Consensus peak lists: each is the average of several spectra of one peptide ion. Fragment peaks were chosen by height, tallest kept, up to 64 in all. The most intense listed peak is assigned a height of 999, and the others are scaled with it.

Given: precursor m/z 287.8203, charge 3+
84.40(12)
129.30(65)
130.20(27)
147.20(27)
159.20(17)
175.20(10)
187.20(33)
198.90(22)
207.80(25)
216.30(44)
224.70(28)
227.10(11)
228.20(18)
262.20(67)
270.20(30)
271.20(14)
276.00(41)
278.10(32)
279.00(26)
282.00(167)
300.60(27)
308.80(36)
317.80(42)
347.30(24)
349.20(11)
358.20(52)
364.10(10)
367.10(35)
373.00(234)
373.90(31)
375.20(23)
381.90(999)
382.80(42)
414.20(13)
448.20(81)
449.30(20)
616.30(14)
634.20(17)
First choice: VKGEWDK
Posterior probability: 99%
Mods: none
Molecular formula: C39H60N10O12
Calculated monoisotopic mass: 860.4392 Da
Intensity explained: 72%
Bond coverage: 5 of 6
Organism: Escherichia coli
Residues whose order the peaks leave open: G3-E4
Matched peaks: y6^2 381.90, y6-H2O^2 373.00, precursor-H2O^3 282.00, y3 448.20, y2 262.20, b6^2 358.20, y5^2 317.80, y3^2 224.70, y1 147.20, b4^2 207.80, y3 iso1 449.30

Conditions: The sample was taken from Escherichia coli. Fragmentation by CID. Fragment m/z values are accurate only to about 0.5.